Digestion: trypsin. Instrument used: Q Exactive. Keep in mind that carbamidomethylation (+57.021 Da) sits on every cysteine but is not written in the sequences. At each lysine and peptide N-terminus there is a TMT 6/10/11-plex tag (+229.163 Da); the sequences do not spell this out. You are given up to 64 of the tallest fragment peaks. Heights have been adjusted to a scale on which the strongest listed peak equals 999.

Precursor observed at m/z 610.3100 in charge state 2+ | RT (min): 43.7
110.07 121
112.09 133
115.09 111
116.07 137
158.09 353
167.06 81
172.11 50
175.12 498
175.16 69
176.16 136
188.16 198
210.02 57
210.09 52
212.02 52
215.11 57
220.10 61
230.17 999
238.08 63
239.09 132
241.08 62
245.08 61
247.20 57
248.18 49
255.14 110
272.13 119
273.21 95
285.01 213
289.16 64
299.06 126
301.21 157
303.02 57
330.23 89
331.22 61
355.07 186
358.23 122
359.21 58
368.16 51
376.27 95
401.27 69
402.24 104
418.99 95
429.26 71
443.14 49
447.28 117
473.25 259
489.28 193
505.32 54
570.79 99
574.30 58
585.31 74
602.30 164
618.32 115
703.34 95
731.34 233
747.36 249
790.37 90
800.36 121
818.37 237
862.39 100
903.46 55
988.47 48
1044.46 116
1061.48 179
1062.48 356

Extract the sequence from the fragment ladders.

The precursor at m/z 610.3100, charge 2+, has a neutral mass of 1218.605 Da.

Here is the y series, read from the C-terminus and starting from water plus a proton (19.018):
y1 175.12: +156.10 = R
y ion 289.16: +114.04 = maybe N, or G + G
y ion 402.24: +113.08 = L/I
y ion 489.28: +87.04 = S
y ion 618.32: +129.04 = E
y ion 747.36: +129.04 = E
y ion 862.39: +115.03 = D
From the last y ion to the whole peptide (MH+): 357.22 = Q with the terminal +229.16

b ladder, starting at 1.007 for a proton, read from the N-terminus:
b1 358.23: +357.22 = Q with the terminal +229.16
b2 473.25: +115.02 = D
b3 602.30: +129.05 = E
b4 731.34: +129.04 = E
b5 818.37: +87.03 = S
b7 988.47: +170.10 = a gap that may be A + V, or G + L/I (this step gives no order)
Spacing between the final b ion and MH+ minus water: 213.13 = a gap that may be G + R (this step gives no order)

From b 988.47, y 289.16 and the neutral mass: 57.01 = G
From b 988.47, y 175.12 and the neutral mass: 57.03 = G

Calculated mass 1218.604 Da; matched peptide QDEESLGGR. Telling L from I takes more than these masses.

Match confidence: 99%
Ions assigned: imm. R-NH3 112.09, y1-NH3 158.09, y1 175.12, y2-NH3 215.11, cleaved tag 230.17, y3-NH3 272.13, y3 289.16, a1 330.23, b1 358.23, y4 402.24, b2 473.25, y5 489.28, a3 574.30, b3 602.30, y6 618.32, a4 703.34, b4 731.34, y7 747.36, a5 790.37, b5-H2O 800.36, b5 818.37, y8 862.39, b7 988.47